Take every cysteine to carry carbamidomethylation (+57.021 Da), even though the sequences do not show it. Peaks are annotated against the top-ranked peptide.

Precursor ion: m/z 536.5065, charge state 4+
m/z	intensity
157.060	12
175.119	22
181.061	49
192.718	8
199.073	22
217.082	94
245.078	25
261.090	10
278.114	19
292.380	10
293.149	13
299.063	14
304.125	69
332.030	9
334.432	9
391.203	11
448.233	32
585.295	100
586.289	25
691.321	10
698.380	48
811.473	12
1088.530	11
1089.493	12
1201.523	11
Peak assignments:
y1 +R: 175.119
y3 +CL: 448.233
y4 +H: 585.295
y4++: 293.149
y5 +L: 698.380
y6 +L: 811.473
b2 +DE: 245.078
a2: 217.082
int YN: 278.114
Leading candidate: DEDARYSAFYNLLHCLR
Conf.: fairly high, 90%
Calculated mass: 2141.9953 Da
Error: +0.8 ppm
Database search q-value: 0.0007
Measured neutral mass: 2141.997 Da
Residues whose order the peaks leave open: D1-E2, D3-N11, C15-L16

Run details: Organism: Bos taurus. Recorded for this sample: material: anterior pituitary; time: 21 weeks of age. Digestion enzyme: trypsin. The spectra come from Q Exactive HF, and fragmentation was by HCD.